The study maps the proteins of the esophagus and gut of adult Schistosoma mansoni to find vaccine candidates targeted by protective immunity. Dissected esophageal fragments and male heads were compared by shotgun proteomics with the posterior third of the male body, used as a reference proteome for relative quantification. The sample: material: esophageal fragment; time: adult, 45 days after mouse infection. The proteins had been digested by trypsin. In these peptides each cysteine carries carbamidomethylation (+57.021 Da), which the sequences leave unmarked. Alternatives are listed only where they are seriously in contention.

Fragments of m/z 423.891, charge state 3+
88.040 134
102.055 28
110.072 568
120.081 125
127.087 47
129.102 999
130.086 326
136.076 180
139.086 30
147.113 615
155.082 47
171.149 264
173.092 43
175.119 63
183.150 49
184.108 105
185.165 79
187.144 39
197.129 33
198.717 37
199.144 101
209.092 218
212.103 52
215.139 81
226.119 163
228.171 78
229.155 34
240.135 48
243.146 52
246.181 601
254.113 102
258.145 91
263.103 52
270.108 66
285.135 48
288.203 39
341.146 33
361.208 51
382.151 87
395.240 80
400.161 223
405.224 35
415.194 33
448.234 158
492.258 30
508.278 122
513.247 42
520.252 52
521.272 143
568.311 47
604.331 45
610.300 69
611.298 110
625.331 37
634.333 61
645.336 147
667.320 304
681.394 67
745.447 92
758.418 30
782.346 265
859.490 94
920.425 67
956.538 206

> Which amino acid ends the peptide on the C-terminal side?
Lysine, K.

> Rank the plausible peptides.
NKDGPLHFDVK
Certainty: confident

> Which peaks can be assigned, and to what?
88.040,D immonium
110.072,H immonium
120.081,F immonium
129.102,y1-H2O+
130.086,y1-NH3+
147.113,y1+
226.119,b2-NH3+
228.171,y2-H2O+
229.155,y2-NH3+
243.146,b2+
246.181,y2+
270.108,internal-DGP
341.146,b3-NH3+
361.208,y3+
400.161,internal-HFD
405.224,internal-GPLH
415.194,b4+
448.234,y8-NH3++
508.278,y4+
513.247,internal-LHFD
610.300,internal-PLHFD
625.331,b6+
645.336,y5+
758.418,y6+

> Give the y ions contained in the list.
y1, y2, y3, y4, y5 and y6.